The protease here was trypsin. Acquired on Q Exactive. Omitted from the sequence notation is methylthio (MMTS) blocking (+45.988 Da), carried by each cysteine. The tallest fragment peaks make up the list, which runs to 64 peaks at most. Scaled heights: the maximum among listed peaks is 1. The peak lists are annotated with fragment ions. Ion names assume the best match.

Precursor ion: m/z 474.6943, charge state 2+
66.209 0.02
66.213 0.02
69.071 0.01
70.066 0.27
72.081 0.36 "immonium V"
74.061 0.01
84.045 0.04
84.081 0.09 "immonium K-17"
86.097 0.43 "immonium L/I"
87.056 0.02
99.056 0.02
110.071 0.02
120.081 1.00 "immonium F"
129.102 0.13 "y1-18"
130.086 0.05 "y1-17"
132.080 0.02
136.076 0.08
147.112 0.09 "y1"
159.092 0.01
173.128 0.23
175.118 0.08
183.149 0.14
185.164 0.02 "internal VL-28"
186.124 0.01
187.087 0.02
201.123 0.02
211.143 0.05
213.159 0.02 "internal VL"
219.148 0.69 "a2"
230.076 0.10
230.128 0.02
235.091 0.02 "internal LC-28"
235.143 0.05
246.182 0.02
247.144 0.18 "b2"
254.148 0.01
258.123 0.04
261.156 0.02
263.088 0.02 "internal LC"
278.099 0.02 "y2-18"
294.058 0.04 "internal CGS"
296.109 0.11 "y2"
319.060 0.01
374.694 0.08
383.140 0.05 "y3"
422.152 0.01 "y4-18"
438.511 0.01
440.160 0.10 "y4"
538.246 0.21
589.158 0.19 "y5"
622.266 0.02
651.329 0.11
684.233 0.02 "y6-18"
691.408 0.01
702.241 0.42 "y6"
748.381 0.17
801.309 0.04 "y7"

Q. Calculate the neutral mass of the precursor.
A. Using (m/z − 1.00728) × 2, the mass is 947.374 Da.

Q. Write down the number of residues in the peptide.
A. Its length is 8 residues.

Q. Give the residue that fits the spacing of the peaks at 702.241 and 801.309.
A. Gap of 99.068 observed, consistent with residue mass 99.068 for valine (V).

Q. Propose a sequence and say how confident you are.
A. FVLCGSCK (prob. 99%)

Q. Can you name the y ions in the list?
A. y1, y2, y3, y4, y5, y6 and y7.

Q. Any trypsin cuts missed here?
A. None present.